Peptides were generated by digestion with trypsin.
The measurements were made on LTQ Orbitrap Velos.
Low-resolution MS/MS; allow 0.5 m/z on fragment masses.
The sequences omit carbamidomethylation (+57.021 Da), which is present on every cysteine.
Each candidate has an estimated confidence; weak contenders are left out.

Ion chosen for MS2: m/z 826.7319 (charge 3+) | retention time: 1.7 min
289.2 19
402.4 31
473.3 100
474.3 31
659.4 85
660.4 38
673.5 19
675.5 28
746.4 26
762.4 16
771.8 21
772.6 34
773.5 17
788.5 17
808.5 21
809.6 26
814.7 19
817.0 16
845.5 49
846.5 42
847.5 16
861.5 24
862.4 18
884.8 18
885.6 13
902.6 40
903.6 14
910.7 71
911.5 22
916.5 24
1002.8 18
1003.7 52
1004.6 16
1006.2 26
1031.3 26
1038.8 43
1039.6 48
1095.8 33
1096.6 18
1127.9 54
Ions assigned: 289.2 y2 +NR, 402.4 y3 +L, 473.3 y4 +A, 659.4 y5 +W, 772.6 y6 +I, 746.4 b7, 845.5 b8 +V, 916.5 b9 +A, 910.7 b16(2+), 1003.7 b17(2+) +W, 1038.8 b18(2+) +A, 1095.8 b19(2+) +L, 808.5 y13-H2O(2+), 474.3 y4 iso1, 660.4 y5 iso1, 773.5 y6 iso1
Proposed peptide: YPETAALVADW[Oxidation]TDEQIWALNR
Certainty: 20%
Close rivals: YPETAALVADWTDEQIW[Oxidation]ALNR, probability 15%
Localization is not certain.
Neutral mass: 2477.174 Da